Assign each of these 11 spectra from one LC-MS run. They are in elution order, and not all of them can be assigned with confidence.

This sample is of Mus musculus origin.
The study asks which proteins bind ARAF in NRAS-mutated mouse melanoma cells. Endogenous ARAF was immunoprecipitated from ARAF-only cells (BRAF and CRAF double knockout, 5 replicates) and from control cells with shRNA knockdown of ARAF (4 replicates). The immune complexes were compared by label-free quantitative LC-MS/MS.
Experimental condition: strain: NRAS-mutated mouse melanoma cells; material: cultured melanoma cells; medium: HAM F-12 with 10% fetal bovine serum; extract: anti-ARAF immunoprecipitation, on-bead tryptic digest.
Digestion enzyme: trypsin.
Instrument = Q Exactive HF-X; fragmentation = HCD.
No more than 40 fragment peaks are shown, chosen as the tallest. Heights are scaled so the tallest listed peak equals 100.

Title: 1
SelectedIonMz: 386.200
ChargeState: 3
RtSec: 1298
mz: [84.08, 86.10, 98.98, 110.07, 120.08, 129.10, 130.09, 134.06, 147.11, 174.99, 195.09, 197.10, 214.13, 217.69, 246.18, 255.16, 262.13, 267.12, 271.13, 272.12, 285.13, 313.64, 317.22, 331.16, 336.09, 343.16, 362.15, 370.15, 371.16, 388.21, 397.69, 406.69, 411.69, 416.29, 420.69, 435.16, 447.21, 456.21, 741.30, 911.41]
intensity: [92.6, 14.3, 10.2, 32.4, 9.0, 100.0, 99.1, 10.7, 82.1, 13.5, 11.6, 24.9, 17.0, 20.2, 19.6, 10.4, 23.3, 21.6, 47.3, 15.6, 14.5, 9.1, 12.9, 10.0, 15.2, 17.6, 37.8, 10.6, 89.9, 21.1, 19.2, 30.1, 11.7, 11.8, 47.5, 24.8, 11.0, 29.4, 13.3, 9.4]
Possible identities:
- GRW[+31.9898]HGDVAVK (85%)
Formula: C50H77N17O15
Backbone bonds with an ion: 7 of 9
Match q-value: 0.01
Assigned peaks:
- imm(K-17), 84.08
- imm(H), 110.07
- y1-18, 129.10
- y1-17, 130.09
- y1, 147.11
- int(HG), 195.09
- b2-17, 197.10
- b2, 214.13
- y2, 246.18
- int(GDV), 272.12
- b4^2, 285.13
- b5^2, 313.64
- y3, 317.22
- int(GDVA), 343.16
- b6-18^2, 362.15
- b6^2, 371.16
- b7-18^2, 411.69
- y4, 416.29
- b7^2, 420.69
- b8-18^2, 447.21
- b8^2, 456.21
- b6, 741.30
- b8, 911.41

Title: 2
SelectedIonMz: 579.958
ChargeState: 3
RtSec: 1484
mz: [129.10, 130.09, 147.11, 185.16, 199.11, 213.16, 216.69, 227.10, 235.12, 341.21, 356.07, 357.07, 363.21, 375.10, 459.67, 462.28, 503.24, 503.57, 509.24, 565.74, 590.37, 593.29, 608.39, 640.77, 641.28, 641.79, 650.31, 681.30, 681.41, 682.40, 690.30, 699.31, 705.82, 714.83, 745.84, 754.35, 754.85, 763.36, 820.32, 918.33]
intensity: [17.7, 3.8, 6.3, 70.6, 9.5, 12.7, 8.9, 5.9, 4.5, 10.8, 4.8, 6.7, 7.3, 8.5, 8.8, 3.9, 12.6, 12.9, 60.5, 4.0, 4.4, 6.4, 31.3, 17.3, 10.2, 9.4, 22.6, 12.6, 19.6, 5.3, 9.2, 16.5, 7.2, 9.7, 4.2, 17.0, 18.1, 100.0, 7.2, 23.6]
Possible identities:
- VIPENGPAAQDPHKVK, carrying a calcium ion in place of two protons (+37.947 Da) at an undetermined site (40%)
Assigned peaks:
- y1-18, 129.10
- y1-17, 130.09
- y1, 147.11
- a2, 185.16
- int(PE-28), 199.11
- b2, 213.16
- int(PE), 227.10
- int(PH), 235.12
- int(PHK), 363.21
- int(PHKV), 462.28
- y14^3, 509.24
- y11^2, 593.29
- y5, 608.39
- y12-17^2, 641.79
- y12^2, 650.31
- y13-18^2, 705.82
- y13^2, 714.83
- y14-18^2, 754.35
- y14-17^2, 754.85
- y14^2, 763.36

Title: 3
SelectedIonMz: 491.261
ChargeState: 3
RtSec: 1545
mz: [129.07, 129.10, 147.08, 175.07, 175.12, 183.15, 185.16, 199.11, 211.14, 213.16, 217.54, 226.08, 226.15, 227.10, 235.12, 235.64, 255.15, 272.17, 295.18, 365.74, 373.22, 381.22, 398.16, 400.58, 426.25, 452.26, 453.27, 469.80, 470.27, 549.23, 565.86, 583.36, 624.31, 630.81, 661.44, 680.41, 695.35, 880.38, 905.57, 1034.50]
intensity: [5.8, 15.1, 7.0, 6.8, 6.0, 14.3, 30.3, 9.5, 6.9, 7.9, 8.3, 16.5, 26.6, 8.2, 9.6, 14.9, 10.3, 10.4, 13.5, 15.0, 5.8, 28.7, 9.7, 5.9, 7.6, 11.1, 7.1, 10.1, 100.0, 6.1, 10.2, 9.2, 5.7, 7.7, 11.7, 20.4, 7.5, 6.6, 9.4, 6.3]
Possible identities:
- SSS[+79.9663]PKPKPLPTPR (95%)
Formula: C62H107N18O21P
Backbone bonds with an ion: 8 of 12
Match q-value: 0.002
Assigned peaks:
- a2, 147.08
- b2, 175.07
- y1, 175.12
- int(PL-28), 183.15
- int(PT), 199.11
- int(PL), 211.14
- int(PK), 226.15
- y4^2, 235.64
- y2-17, 255.15
- y2, 272.17
- y3, 373.22
- y4-18, 452.26
- y4, 470.27
- y10^2, 565.86
- y5, 583.36
- int(PKPKPL), 661.44
- y6, 680.41

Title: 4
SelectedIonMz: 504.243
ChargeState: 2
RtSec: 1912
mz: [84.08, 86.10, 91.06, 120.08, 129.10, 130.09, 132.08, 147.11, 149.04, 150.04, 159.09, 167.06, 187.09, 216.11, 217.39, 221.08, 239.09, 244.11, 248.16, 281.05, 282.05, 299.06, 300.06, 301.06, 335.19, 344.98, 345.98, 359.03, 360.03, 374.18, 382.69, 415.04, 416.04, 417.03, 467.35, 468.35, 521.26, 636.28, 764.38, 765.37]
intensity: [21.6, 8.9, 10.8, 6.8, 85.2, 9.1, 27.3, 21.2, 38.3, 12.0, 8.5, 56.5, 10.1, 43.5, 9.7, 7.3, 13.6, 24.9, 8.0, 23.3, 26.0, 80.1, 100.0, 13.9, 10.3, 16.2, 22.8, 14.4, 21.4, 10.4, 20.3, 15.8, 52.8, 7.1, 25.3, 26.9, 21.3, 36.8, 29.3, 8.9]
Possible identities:
- GWKDGESTK (99%)
Formula: C43H66N12O16
Backbone bonds with an ion: 6 of 8
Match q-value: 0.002
Termini: one end was not made by the enzyme
Assigned peaks:
- imm(K-17), 84.08
- y1-18, 129.10
- y1-17, 130.09
- y1, 147.11
- imm(W), 159.09
- a2, 216.11
- b2, 244.11
- y2, 248.16
- y3, 335.19
- y7-17^2, 374.18
- y7^2, 382.69
- y5, 521.26
- y6, 636.28
- y7, 764.38

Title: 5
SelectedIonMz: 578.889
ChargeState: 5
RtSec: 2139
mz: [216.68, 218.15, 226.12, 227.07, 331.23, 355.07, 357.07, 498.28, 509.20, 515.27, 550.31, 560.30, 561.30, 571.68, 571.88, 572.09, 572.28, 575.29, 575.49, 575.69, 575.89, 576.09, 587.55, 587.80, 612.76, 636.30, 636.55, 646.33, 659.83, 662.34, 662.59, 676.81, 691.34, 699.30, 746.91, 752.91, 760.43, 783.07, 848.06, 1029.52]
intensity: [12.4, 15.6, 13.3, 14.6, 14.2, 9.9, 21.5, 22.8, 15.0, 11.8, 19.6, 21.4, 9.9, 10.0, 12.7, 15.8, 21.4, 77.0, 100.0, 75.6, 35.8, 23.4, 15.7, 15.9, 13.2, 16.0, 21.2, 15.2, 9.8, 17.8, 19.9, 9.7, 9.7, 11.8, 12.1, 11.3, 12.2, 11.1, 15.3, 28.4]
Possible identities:
- EDGNKPGKEDGN[+0.9840]GVHVVKPGDTVNDIAK (40%)
- EDGN[+0.9840]KPGKEDGNGVHVVKPGDTVNDIAK (40%)
Assigned peaks, taking the likeliest candidate:
- y2, 218.15
- b2-18, 227.07
- y3, 331.23
- y14^3, 498.28
- y10^2, 515.27
- y16^3, 550.31
- y5, 560.30
- precursor-18^5, 575.29
- precursor-17^5, 575.49
- precursor-17^5 isotope, 575.69
- precursor-17^5 2nd isotope, 575.89
- precursor-17^5 3rd isotope, 576.09
- b12-18^2, 612.76
- y14^2, 746.91
- y7, 760.43
- y23^3, 783.07
- y10, 1029.52

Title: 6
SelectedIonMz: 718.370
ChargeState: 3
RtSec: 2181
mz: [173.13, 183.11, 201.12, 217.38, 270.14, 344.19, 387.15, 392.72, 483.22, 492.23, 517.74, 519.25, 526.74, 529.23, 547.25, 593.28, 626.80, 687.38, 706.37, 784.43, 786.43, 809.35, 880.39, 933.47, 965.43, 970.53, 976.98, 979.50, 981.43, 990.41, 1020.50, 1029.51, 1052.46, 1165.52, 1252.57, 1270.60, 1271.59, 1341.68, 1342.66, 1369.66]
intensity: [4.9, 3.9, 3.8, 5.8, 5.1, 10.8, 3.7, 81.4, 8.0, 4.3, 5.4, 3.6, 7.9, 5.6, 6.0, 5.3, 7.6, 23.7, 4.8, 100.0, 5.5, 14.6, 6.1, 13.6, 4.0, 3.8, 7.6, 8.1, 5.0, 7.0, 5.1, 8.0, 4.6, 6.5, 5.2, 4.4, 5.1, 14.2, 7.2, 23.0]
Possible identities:
- LSSPSNRPSGEASVPPTSAVGR (90%)
Formula: C89H149N29O33
Backbone bonds with an ion: 8 of 21
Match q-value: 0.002
Termini: one end was not made by the enzyme
Assigned peaks:
- a2, 173.13
- b2-18, 183.11
- b2, 201.12
- b3-18, 270.14
- y7^2, 344.19
- y8^2, 392.72
- b13-18^2, 626.80
- y7, 687.38
- y15^2, 706.37
- y8, 784.43
- y19^2, 933.47
- y10, 970.53
- y20^2, 976.98
- y21^2, 1020.50
- b13-18, 1252.57
- b13, 1270.60
- a14, 1341.68
- b14, 1369.66

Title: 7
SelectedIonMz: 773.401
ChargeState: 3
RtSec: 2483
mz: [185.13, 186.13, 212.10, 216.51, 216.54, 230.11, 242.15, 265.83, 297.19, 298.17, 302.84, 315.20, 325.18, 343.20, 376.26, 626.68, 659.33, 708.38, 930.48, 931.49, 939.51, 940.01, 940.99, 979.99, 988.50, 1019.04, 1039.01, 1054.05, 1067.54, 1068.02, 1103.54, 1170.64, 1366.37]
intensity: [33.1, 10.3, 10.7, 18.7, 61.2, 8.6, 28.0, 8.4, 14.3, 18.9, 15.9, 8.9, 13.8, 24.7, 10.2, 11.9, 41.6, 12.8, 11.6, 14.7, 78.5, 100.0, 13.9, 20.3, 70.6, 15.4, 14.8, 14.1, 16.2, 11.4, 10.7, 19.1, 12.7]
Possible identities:
- IAGTPGTGGRLS[+79.9663]PENNQVLTKK (75%)
- IAGTPGT[+79.9663]GGRLSPENNQVLTKK (10%)
Assigned peaks, taking the likeliest candidate:
- b2, 185.13
- int(AGT-18), 212.10
- int(AGT), 230.11
- b3, 242.15
- a4, 315.20
- b4-18, 325.18
- b4, 343.20
- y3, 376.26
- y18-98^2, 939.51
- y18-98^2 isotope, 940.01
- y18-17^2, 979.99
- y18^2, 988.50
- y19^2, 1039.01
- y21-98^2, 1054.05
- y20^2, 1067.54
- y10, 1170.64

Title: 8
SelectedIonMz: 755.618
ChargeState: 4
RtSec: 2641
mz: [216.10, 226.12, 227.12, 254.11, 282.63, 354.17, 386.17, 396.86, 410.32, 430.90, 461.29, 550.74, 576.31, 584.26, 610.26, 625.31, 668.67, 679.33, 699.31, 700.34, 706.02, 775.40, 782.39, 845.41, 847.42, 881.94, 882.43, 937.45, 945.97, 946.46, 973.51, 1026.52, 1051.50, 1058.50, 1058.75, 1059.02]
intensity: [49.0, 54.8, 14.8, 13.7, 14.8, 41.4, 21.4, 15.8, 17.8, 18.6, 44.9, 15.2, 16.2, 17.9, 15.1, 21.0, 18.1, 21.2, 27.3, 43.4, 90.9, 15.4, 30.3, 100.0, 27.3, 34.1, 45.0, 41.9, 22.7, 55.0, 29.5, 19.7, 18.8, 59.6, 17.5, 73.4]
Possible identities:
- NTSTINNGTPQQAQ[+0.9840]SM[+15.9949]AATIKPGDDWKK (30%)
- NTSTINNGTPQQ[+0.9840]AQSM[+15.9949]AATIKPGDDWKK (25%)
- NTSTINN[+0.9840]GTPQQAQSM[+15.9949]AATIKPGDDWKK (15%)
- NTSTINNGTPQ[+0.9840]QAQSM[+15.9949]AATIKPGDDWKK (10%)
Assigned peaks, taking the likeliest candidate:
- b2, 216.10
- int(PQ), 226.12
- int(PQQ), 354.17
- b4-18, 386.17
- y3, 461.29
- y4, 576.31
- int(PGDDWK), 699.31
- y14^2, 782.39
- y7, 845.41
- y16^2, 882.43
- y17-18^2, 937.45
- y17^2, 946.46
- y8, 973.51
- y19^2, 1059.02

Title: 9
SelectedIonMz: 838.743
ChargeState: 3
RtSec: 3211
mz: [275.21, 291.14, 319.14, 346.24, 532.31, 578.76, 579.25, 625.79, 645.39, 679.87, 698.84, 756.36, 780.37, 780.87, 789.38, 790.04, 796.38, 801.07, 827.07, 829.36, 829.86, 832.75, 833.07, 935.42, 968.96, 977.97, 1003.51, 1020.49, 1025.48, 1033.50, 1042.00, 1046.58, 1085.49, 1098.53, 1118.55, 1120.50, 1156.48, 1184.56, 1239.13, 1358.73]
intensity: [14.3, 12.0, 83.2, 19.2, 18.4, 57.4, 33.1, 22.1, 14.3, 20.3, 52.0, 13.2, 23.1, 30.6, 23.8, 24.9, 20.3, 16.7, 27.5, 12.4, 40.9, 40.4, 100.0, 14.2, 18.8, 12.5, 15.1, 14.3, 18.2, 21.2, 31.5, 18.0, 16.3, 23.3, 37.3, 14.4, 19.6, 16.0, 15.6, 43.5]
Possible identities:
- NGFIQSLKDDPSQSTNVLGEAKK, carrying a calcium ion in place of two protons (+37.947 Da) at an undetermined site (90%)
Assigned peaks:
- y2, 275.21
- a3, 291.14
- b3, 319.14
- y3, 346.24
- y5, 532.31
- b10^2, 578.76
- y6, 645.39
- y13^2, 679.87
- y14^2, 756.36
- precursor-18^3, 832.75
- precursor-17^3, 833.07
- b17^2, 935.42
- y18-18^2, 968.96
- y18^2, 977.97
- b9, 1003.51
- y19-17^2, 1033.50
- y19^2, 1042.00
- y10, 1046.58
- y20^2, 1098.53
- b21^2, 1120.50
- b10, 1156.48
- b22^2, 1184.56
- y13, 1358.73

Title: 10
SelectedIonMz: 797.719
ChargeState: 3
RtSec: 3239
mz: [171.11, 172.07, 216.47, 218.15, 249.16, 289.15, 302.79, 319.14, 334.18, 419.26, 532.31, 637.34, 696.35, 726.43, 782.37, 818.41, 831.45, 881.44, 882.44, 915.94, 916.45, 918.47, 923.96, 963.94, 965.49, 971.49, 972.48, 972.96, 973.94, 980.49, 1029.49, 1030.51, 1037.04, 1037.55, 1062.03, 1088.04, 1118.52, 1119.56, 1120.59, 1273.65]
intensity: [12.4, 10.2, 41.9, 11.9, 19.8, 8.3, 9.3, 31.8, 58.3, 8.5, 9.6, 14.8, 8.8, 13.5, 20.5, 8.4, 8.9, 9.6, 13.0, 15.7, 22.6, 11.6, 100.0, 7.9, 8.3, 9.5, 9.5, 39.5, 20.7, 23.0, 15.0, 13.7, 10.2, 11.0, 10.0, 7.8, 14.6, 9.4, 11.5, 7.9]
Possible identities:
- VAYIPDETAAQQNPS[+79.9663]PQLRGR (55%)
Assigned peaks:
- b2, 171.11
- b3, 334.18
- y6, 726.43
- y17-98^2, 923.96
- y17-18^2, 963.94
- y8-18, 972.48
- y18-98^2, 980.49
- y18^2, 1029.49
- y19-98^2, 1062.03

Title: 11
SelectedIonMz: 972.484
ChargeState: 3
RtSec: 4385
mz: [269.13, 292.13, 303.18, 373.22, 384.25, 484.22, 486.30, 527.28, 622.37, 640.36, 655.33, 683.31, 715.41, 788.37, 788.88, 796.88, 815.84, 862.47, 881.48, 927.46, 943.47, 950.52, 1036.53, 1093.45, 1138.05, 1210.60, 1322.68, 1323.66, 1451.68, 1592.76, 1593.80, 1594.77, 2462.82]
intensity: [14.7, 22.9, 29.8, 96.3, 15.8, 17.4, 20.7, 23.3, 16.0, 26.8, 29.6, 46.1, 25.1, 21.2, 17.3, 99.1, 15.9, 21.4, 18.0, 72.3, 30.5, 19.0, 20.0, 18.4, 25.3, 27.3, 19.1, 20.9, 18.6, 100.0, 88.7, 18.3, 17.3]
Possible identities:
- LISPASAPGSMGGPVPGNNSSSSFSAAIPTR as its M+1 isotope (90%)
Formula: C124H200N36O43S
Backbone bonds with an ion: 9 of 30
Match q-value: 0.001
Assigned peaks:
- y3, 373.22
- y4, 486.30
- b7, 640.36
- y7, 715.41
- y16-17^2, 788.37
- y16^2, 796.88
- y8, 862.47
- b10, 881.48
- y10, 1036.53
- y24^2, 1138.05
- y12, 1210.60
- b15, 1322.68
- y16, 1592.76